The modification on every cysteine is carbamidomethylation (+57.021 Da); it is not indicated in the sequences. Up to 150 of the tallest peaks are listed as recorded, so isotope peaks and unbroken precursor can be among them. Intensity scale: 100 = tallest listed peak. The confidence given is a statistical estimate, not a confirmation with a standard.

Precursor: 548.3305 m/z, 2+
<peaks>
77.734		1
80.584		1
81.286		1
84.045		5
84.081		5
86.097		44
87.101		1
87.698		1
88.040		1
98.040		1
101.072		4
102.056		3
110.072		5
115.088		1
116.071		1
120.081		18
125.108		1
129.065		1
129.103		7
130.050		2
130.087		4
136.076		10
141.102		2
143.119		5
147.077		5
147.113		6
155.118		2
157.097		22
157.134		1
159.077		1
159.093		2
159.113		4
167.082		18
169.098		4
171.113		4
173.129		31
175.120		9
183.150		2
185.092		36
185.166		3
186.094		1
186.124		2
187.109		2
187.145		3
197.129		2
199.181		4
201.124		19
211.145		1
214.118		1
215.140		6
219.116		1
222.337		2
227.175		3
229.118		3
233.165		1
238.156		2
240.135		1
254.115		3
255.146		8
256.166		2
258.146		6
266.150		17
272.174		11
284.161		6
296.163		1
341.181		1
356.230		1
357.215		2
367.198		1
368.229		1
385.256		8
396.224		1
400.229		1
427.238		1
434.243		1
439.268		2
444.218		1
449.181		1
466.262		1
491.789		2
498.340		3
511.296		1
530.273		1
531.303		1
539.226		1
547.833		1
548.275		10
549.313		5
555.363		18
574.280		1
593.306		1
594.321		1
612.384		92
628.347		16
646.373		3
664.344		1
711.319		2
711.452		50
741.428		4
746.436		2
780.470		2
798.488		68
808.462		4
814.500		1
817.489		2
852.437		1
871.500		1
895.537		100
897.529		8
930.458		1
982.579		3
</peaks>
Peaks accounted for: y1 = 175.120; y2 = 272.174; y3 = 385.256; y4 = 498.340; y5 = 555.363; y6 = 612.384; y7 = 711.452; y7++ = 356.230; y8 = 798.488; y9 = 895.537; y10 = 982.579; y10++ = 491.789; b2 = 201.124; y2-NH3 = 255.146; y3-NH3 = 368.229; y8-H2O = 780.470; y9-H2O++ = 439.268; b4-H2O = 367.198; b5-H2O = 466.262; a2 = 173.129; int. VG-CO = 129.103; int. GL-CO = 143.119; int. VG = 157.097; int. SV-CO = 159.113; int. SP-H2O = 167.082; int. SV-H2O = 169.098; int. GL = 171.113; int. LP-CO = 183.150; int. SP = 185.092; int. SV = 187.109; int. LL-CO = 199.181; int. LP = 211.145; int. VGG = 214.118; int. LL = 227.175; int. PSV-H2O = 266.150; int. PSV = 284.161; int. PSVG = 341.181; immonium L/I = 86.097; immonium L/I iso1 = 87.101; int. SP iso1 = 186.094
Peptide: LSPSVGGLLPR
Confidence in the match: 99%
Modified residues: none; Formula: C49H86N14O14; Theoretical neutral mass: 1094.6448 Da; Mass error: +1.5 ppm; Cleavages seen: 10 of 10; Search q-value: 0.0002; Observed mass: 1094.646 Da

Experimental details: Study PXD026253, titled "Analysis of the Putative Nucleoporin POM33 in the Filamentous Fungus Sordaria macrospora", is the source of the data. Species of origin: Sordaria macrospora. The sample: material: mycelium; medium: biomalt maize medium (BMM), liquid; time: 3 days growth; extract: anti-TagRFP-T pulldown, in-gel tryptic digest. Digestion of the proteins employed trypsin. Instrument | Q Exactive HF. Processing: isotope clusters collapsed and converted to charge 1; other peaks left as measured.